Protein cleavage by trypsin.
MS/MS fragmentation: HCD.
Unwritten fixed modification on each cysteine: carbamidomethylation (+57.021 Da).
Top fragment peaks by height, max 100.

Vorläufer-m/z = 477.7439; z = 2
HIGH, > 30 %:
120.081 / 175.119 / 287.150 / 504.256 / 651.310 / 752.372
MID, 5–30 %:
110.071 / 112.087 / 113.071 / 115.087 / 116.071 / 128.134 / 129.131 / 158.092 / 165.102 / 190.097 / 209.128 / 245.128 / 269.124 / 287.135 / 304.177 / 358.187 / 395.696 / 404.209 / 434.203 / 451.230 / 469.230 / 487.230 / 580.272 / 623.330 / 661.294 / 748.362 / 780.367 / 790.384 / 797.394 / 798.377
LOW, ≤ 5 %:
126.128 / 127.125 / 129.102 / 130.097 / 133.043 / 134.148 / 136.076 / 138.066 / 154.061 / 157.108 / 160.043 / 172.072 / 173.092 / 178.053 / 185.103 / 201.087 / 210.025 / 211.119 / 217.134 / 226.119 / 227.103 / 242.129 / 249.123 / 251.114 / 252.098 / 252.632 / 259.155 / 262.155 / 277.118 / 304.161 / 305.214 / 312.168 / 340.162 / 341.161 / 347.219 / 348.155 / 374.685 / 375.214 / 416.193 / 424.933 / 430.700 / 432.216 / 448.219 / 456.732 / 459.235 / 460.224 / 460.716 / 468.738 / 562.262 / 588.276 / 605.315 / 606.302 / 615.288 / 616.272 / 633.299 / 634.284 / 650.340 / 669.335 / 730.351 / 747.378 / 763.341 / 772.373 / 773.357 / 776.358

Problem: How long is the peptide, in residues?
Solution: Residues: 7.

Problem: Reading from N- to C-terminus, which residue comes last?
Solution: The residue is arginine (R).

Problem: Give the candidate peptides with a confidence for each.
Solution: FRAEFER (confident, 99%)

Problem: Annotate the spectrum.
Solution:
| m/z | ion |
|---|---|
| 120.081 | F immonium |
| 651.310 | y_5 |
| 175.119 | y_1 |
| 287.150 | b_2-NH3 |
| 504.256 | b_4 |
| 752.372 | a_6 |
| 780.367 | b_6 |
| 790.384 | y_6-NH3 |
| 451.230 | y_3 |
| 158.092 | y_1-NH3 |
| 580.272 | y_4 |
| 112.087 | R-NH3 immonium |
| 395.696 | y_6-NH3(2+) |
| 304.177 | b_2 |
| 404.209 | y_6(2+) |
| 469.230 | parent-NH3(2+) |
| 487.230 | b_4-NH3 |
| 358.187 | b_3-NH3 |
| 287.135 | y_2-NH3 |
| 434.203 | y_3-NH3 |
| 277.118 | int(EF) |
| 634.284 | y_5-NH3 |
| 633.299 | y_5-H2O |
| 562.262 | y_4-H2O |
| 201.087 | int(AE) |
| 304.161 | y_2 |
| 249.123 | int(EF-CO) |
| 375.214 | b_3 |
| 157.108 | y_1-H2O |
| 468.738 | parent-H2O(2+) |
| 348.155 | int(AEF) |
| 347.219 | a_3 |
| 173.092 | int(AE-CO) |
| 763.341 | b_6-NH3 |
| 252.632 | b_4(2+) |

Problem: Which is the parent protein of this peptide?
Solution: Phytanoyl-CoA dioxygenase, peroxisomal (Phyh, O35386, Mus musculus), residues 81 to 87.

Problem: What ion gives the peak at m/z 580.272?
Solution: The peak at m/z 580.272 is assigned to y_4, which represents the last 4 residues (EFER), charge 1+.